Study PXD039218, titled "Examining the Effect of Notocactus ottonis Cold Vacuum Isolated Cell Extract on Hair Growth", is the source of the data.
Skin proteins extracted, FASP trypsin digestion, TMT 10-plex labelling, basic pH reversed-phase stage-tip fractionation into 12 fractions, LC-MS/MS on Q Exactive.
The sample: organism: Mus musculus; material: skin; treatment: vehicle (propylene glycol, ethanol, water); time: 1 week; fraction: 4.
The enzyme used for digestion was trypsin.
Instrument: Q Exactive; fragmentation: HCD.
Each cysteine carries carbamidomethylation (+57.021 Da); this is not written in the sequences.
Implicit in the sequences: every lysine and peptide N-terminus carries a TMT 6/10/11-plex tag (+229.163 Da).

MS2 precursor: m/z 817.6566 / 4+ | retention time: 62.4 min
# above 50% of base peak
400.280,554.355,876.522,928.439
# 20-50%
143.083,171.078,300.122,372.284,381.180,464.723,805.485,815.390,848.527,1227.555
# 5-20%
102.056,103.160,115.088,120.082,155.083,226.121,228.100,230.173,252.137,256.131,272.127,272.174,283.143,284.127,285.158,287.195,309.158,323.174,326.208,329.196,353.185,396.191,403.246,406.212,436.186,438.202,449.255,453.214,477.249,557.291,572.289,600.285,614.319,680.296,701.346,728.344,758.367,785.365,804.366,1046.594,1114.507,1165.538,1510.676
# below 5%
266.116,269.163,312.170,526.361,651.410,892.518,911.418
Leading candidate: GLPGPPGAP[+15.9949]GPQGFQGPPGEP[+15.9949]GEP[+15.9949]GGSGPMGPR (prob. 0.70)
Measured neutral mass: 3266.597 Da
Assigned peaks:
y2 +PR	272.174
y3 +G	329.196
y5 +PM	557.291
y6 +G	614.319
y7 +S	701.346
y8 +G	758.367
y9 +G	815.390
y10 +P[+15.9949]	928.439
y10^2+	464.723
y12 +GE	1114.507
y13 +P[+15.9949]	1227.555
y16 +PGE	1510.676
y17^2+ +P	804.366
b1 +G	287.195
b2 +L	400.280
b4 +PG	554.355
b5 +P	651.410
b7 +PG	805.485
b8 +A	876.522
b10 +P[+15.9949]G	1046.594
y3-17	312.170
y10-17	911.418
a2	372.284
a4	526.361
a8	848.527
P[+15.9949]G-28 internal	143.083
PG internal	155.083
P[+15.9949]G internal	171.078
PQ internal	226.121
P[+15.9949]GG internal	228.100
PGP internal	252.137
PGE-18 internal	266.116
GPQ internal	283.143
PGE internal	284.127
GEP[+15.9949] internal	300.122
GPPG internal	309.158
PPGA internal	323.174
PPGE internal	381.180
P[+15.9949]GPQ internal	396.191
PGPPG internal	406.212
P[+15.9949]GPQG internal	453.214
PGPPGA internal	477.249
P[+15.9949]GPQGF internal	600.285
imm. E	102.056
imm. F	120.082
cleaved tag	230.173